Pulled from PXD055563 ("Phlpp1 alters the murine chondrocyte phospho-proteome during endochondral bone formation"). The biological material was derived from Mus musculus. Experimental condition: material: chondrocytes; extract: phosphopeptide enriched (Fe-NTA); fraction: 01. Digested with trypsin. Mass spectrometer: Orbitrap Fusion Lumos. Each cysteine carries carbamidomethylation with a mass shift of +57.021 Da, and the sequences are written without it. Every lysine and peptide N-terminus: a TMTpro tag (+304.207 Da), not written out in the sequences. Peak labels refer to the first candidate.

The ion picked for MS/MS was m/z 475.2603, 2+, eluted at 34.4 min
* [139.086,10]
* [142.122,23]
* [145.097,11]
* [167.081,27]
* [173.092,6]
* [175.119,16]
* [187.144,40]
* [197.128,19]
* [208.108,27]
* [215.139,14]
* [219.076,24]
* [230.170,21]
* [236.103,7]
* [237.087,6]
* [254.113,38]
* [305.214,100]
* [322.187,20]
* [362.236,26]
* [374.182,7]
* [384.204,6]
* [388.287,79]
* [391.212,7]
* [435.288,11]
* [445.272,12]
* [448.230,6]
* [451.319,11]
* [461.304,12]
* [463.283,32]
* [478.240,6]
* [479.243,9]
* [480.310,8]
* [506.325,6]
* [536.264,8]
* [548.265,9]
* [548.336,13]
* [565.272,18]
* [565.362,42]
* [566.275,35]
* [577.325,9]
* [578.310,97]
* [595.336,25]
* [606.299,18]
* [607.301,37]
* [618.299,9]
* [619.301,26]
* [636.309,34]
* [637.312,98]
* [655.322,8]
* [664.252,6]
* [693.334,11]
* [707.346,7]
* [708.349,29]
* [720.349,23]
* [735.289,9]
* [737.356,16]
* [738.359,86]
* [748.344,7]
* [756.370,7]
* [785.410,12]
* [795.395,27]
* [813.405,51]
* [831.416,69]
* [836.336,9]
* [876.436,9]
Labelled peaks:
m/z 175.119: y1+ +R
m/z 362.236: b1+ +G
m/z 305.214: tag ion
Top hit: GGGGGNAR
Est. probability: 90%
Not ruled out: -
Modifications: only the fixed ones
Chemical formula: C31[13C]7H65N13[15N]2O13
Theoretical neutral mass: 948.5062 Da
Precursor error: -0.1 ppm
Backbone bonds with an ion: 2 of 7
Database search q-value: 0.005
Taxon: Mus musculus
Precursor neutral mass: 948.506 Da
Stretches of unproven order: G2-A7